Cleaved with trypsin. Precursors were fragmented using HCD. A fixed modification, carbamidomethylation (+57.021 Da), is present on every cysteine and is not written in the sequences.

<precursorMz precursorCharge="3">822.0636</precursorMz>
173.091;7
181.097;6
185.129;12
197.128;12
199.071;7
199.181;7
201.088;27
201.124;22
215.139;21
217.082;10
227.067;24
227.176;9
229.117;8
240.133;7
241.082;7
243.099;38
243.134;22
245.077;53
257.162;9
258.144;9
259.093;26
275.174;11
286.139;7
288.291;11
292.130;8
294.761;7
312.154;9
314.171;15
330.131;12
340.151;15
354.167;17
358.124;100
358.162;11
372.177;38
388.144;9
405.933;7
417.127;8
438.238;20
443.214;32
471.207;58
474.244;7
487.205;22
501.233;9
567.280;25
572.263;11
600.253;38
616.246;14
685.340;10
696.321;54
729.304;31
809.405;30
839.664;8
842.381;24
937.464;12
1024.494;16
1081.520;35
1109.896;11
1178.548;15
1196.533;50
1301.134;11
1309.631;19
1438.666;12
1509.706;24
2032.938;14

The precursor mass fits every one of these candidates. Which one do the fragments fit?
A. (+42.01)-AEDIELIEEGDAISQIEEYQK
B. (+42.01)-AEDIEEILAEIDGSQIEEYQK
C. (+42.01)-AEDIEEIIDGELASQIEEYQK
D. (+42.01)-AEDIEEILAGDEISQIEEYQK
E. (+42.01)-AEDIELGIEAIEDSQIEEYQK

Final answer: B, (+42.01)-AEDIEEILAEIDGSQIEEYQK. b and y ions matched to peaks: 12 for A, 18 for B, 14 for C, 15 for D and 11 for E.

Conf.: 99%
Explained peaks: 173.091 int. AE-CO, 185.129 int. LA, 199.181 int. IL-CO, 201.088 int. AE, 201.124 int. DI-CO, 215.139 int. IE-CO, 217.082 int. ED-CO, 227.067 int. ED-H2O, 227.176 int. IL, 229.117 int. DI, 241.082 int. EE-H2O, 243.099 b2, 243.134 int. IE, 245.077 int. ED, 257.162 y2-H2O, 258.144 y2-NH3, 259.093 int. EE, 275.174 y2, 286.139 int. IDG, 292.130 int. YQ, 314.171 int. LAE, 330.131 a3, 340.151 y5-NH3^2, 354.167 int. IEE-H2O, 358.124 b3, 358.162 int. EDI, 372.177 int. IEE, 438.238 y3, 443.214 a4, 471.207 b4, 487.205 int. EDIE, 567.280 y4, 600.253 b5, 696.321 y5, 729.304 b6, 809.405 y6, 842.381 b7, 937.464 y7, 1024.494 y8, 1081.520 y9, 1178.548 y10-H2O, 1196.533 y10, 1309.631 y11, 1438.666 y12, 1509.706 y13